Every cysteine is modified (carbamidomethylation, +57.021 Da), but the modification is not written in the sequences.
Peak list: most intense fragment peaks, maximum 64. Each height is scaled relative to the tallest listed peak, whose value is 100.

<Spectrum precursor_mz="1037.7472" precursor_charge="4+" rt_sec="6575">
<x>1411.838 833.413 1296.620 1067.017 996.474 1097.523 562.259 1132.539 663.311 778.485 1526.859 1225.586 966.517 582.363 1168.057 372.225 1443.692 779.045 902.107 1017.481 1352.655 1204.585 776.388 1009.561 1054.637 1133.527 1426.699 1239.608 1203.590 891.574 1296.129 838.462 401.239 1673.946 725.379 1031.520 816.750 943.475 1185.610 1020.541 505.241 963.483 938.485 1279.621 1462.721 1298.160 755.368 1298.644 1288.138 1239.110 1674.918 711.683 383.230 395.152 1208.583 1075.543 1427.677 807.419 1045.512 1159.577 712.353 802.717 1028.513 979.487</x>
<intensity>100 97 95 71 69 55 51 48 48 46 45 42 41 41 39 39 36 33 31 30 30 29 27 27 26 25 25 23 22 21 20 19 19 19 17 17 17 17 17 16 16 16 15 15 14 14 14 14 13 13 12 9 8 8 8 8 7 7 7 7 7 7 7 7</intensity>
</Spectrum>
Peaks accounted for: 505.241 [y4] | 562.259 [y5 +G] | 663.311 [y6 +T] | 776.388 [y7 +L] | 833.413 [y8 +G] | 996.474 [y9 +Y] | 1097.523 [y10 +T] | 1225.586 [y11 +Q] | 1296.620 [y12 +A] | 1443.692 [y13 +F] | 1426.699 [y26++] | 395.152 [b3 +CPH] | 1017.481 [b17++] | 1067.017 [b18++ +V] | 711.683 [b18+++] | 1132.539 [b19++ +M] | 755.368 [b19+++] | 1168.057 [b20++ +A] | 779.045 [b20+++] | 1203.590 [b21++ +A] | 802.717 [b21+++] | 1239.110 [b22++ +A] | 1296.129 [b23++ +N] | 1352.655 [b24++ +L] | 902.107 [b24+++] | 1239.608 [b22++ 13C]
Assignment: CPHPLTFDVNNPLHLDYVMAAANLFAQTYGLTGSQDR with an M+1 precursor
P(correct): 0.80
Close rivals: CPHPLTFDVNNPLHLDYVMAAAN(deam)LFAQTYGLTGSQDR (0.10)
Species: Homo sapiens

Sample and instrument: Sample organism: Homo sapiens. Proteolysis was carried out with trypsin. Fragmentation: HCD.